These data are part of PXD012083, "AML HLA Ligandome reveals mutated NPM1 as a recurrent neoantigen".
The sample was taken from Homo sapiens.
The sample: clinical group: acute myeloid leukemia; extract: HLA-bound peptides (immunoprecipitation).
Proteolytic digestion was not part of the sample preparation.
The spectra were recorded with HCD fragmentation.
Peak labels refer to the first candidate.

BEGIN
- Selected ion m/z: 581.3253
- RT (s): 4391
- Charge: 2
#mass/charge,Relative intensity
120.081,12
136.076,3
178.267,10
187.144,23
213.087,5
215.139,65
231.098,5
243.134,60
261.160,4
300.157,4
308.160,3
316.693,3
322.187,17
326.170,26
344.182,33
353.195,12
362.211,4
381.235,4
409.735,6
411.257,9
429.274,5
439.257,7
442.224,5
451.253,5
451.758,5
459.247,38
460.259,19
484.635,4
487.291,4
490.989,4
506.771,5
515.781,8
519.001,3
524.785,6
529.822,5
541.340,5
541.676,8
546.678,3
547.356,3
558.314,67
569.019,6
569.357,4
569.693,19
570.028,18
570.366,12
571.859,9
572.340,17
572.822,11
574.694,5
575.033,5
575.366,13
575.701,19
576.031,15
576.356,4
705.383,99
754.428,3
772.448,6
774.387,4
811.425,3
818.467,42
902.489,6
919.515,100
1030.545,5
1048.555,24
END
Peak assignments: 322.187 y2; 459.247 y3; 558.314 y4; 705.383 y5; 353.195 y5^2; 818.467 y6; 409.735 y6^2; 919.515 y7; 460.259 y7^2; 1048.555 y8; 524.785 y8^2; 243.134 b2; 344.182 b3; 442.224 y3-NH3; 902.489 y7-NH3; 451.253 y7-H2O^2; 1030.545 y8-H2O; 515.781 y8-H2O^2; 326.170 b3-H2O; 439.257 b4-H2O; 215.139 a2; 213.087 internal-ET-H2O; 231.098 internal-ET; 261.160 internal-LF; 120.081 imm F; 451.758 y7-H2O^2+i
Putative peptide: LETLFVHRF
Probability: 99%
Other candidates: n/a
Modified residues: none | Monoisotopic mass: 1160.6342 Da | Mass error: +1.6 ppm | Bonds covered: 7 of 8 | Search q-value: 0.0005 | Source protein: Very-long-chain enoyl-CoA reductase (TECR, Q9NZ01) | Protein positions: 143-151